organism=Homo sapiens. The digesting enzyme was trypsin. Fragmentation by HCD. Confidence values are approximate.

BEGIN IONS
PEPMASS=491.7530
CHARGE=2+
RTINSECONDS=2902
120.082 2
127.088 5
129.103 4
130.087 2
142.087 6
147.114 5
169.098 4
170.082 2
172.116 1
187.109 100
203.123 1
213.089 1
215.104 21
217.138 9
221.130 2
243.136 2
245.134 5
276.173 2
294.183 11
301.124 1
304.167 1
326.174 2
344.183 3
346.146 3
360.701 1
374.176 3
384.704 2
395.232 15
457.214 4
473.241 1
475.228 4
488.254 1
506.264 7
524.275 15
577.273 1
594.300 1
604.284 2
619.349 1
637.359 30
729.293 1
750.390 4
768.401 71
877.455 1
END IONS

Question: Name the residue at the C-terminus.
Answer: Residue: lysine (K).

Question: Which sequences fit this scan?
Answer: DVMLETFK (99%)

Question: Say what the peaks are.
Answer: 120.082 imm(F), 129.103 y1-H2O, 130.087 y1-NH3, 147.114 y1, 187.109 a2, 215.104 b2, 217.138 int. ML-CO, 243.136 int. LE, 245.134 int. ML, 276.173 y2-H2O, 294.183 y2, 326.174 int. LET-H2O, 344.183 int. LET, 346.146 b3, 374.176 int. MLE, 384.704 y6++, 395.232 y3, 475.228 int. MLET, 506.264 y4-H2O, 524.275 y4, 619.349 y5-H2O, 637.359 y5, 750.390 y6-H2O, 768.401 y6